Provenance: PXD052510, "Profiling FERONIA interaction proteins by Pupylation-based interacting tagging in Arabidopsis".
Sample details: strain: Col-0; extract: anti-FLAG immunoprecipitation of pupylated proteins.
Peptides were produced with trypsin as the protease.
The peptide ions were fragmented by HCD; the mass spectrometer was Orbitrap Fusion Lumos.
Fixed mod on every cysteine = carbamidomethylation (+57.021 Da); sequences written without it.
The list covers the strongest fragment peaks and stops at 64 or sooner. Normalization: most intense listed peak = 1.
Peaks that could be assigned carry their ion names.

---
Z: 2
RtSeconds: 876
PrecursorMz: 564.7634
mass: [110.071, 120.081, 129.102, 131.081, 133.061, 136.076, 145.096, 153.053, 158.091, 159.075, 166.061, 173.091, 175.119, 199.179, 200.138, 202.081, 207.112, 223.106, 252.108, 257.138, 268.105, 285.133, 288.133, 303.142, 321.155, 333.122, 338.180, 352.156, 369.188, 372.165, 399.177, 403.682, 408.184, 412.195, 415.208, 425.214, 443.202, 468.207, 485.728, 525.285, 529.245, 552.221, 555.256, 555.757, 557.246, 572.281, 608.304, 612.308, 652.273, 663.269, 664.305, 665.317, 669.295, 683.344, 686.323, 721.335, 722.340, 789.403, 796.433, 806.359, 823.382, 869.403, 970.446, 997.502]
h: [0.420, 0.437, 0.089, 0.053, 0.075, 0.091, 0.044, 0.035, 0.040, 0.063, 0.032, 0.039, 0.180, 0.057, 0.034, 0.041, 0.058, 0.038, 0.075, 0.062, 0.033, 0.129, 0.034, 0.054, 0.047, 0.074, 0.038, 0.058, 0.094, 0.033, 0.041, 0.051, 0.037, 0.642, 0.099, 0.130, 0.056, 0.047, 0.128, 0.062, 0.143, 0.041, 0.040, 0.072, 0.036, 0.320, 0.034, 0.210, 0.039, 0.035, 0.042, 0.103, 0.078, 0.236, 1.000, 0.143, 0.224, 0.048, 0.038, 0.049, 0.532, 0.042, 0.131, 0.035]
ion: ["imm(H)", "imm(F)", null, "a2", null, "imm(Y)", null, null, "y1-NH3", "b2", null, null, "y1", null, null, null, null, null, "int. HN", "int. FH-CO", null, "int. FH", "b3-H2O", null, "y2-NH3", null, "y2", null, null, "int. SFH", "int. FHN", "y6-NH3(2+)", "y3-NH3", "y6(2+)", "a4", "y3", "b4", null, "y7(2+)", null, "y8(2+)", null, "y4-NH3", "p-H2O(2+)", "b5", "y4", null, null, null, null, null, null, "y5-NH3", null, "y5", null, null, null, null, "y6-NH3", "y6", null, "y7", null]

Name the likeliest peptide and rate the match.
ASFHNFSYR
Chance of being right: 0.99

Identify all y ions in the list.
y1, y2, y3, y4, y5, y6, y7 and y8.

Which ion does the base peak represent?
You are looking at y5 at m/z 686.323, which corresponds to the last 5 residues (NFSYR), charge 1+.

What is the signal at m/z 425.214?
What appears at m/z 425.214 is y3, namely the last 3 residues (SYR), charge 1+.

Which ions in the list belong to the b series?
b2, b4 and b5.